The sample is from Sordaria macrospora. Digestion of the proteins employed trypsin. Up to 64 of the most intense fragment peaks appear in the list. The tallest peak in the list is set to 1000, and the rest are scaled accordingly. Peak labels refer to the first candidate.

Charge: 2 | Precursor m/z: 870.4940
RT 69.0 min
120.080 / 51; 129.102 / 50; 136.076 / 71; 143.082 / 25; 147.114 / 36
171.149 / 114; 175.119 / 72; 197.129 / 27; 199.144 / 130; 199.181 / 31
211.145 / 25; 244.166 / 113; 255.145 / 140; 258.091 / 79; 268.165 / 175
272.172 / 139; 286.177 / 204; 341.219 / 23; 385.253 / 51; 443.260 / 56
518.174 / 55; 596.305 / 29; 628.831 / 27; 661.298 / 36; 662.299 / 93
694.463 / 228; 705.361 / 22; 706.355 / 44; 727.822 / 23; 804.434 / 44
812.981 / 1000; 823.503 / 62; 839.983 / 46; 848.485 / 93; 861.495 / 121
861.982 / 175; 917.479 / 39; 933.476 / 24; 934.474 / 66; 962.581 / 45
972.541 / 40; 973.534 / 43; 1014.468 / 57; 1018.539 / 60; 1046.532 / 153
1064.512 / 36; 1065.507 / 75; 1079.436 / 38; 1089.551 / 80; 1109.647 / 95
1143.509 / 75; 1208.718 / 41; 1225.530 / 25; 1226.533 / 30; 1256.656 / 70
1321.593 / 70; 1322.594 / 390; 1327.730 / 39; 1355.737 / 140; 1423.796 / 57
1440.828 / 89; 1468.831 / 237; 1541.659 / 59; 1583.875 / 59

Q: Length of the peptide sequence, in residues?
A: 16 amino acid residues.

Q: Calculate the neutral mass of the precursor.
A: Neutral mass = 2 × (m/z − 1.00728) = 1738.973 Da.

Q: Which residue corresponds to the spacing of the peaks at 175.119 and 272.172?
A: Here the gap is 97.053, a match for proline (P) with its residue mass of 97.053.

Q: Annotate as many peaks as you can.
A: immonium F 120.080, y1 175.119, PI internal 211.145, y2-NH3 255.145, y2 272.172, y3 385.253, b7-H2O 596.305, b12++ 628.831, y6 694.463, y15++ 812.981, y7 823.503, p-H2O++ 861.495, p-NH3++ 861.982, b9 917.479, y8-NH3 962.581, b10 1046.532, y9-NH3 1109.647, y10-NH3 1208.718, b12 1256.656, a13 1327.730, b13 1355.737, y13-NH3 1423.796, y13 1440.828, b14 1468.831

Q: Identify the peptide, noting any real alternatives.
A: N[Deamidated]ALGGTVFREPIVIPR
Confidence: very strong
Competing matches: n/a

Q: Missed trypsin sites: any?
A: 1 found, after R9.

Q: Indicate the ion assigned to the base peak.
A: The peak at m/z 812.981 belongs to y15++, i.e. the last 15 residues (ALGGTVFREPIVIPR), charge 2+.